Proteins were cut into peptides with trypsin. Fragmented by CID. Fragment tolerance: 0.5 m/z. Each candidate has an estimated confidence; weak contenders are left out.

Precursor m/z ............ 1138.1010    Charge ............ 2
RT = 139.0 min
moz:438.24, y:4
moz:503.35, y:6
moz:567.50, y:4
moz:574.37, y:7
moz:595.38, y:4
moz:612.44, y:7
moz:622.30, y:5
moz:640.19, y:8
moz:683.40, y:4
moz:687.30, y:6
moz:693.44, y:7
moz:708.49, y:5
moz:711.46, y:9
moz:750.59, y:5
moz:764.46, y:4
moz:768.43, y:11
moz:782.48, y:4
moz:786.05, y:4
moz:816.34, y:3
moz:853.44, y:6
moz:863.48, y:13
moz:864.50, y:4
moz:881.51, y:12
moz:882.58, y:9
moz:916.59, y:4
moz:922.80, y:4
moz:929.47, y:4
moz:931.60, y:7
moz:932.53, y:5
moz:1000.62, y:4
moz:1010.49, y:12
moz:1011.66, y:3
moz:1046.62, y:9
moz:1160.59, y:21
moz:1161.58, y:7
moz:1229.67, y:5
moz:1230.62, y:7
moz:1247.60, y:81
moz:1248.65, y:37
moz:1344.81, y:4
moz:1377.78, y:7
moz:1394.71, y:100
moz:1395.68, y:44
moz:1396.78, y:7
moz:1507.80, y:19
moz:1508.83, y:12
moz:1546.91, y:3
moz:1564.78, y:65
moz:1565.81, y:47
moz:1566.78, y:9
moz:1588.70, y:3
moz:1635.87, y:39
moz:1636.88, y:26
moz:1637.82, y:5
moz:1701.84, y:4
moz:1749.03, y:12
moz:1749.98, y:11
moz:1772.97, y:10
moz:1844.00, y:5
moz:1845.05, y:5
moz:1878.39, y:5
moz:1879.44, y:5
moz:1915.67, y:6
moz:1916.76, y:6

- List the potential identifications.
  VGLGAEIAGLFSNDDELAAALTK
Estimated probability: 0.99
Alternatives: none in contention

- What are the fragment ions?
  1394.71 -> y13, 1247.60 -> y12, 1564.78 -> y15, 1565.81 -> y15 isotope, 1395.68 -> y13 isotope, 1635.87 -> y16, 1248.65 -> y12 isotope, 1636.88 -> y16 isotope, 1160.59 -> y11, 1507.80 -> y14, 863.48 -> b10-H2O, 1508.83 -> y14 isotope, 1010.49 -> b11-H2O, 881.51 -> b10, 1749.03 -> y17, 1749.98 -> y17 isotope, 768.43 -> b9, 1772.97 -> b18, 711.46 -> b8, 1046.62 -> y10, 612.44 -> a7, 1377.78 -> y13-NH3, 1161.58 -> y11 isotope, 574.37 -> y6, 693.44 -> b8-H2O, 1230.62 -> y12-NH3, 931.60 -> y9, 853.44 -> a10, 503.35 -> y5, 1844.00 -> b19, 932.53 -> y9 isotope, 622.30 -> b7-H2O, 1845.05 -> b19 isotope, 1344.81 -> b14, 683.40 -> a8, 1000.62 -> a11, 1701.84 -> b17, 1011.66 -> b11-H2O isotope, 1546.91 -> y15-H2O, 1588.70 -> b16

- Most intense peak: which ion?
  Peak at m/z 1394.71, assigned y13: the last 13 residues (FSNDDELAAALTK), charge 1+.

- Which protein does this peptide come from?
  Cytosol aminopeptidase (pepA, Q6MK58, Bdellovibrio bacteriovorus), residues 398 to 420.

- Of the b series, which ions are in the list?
  b8, b9, b10, b14, b16, b17, b18 and b19.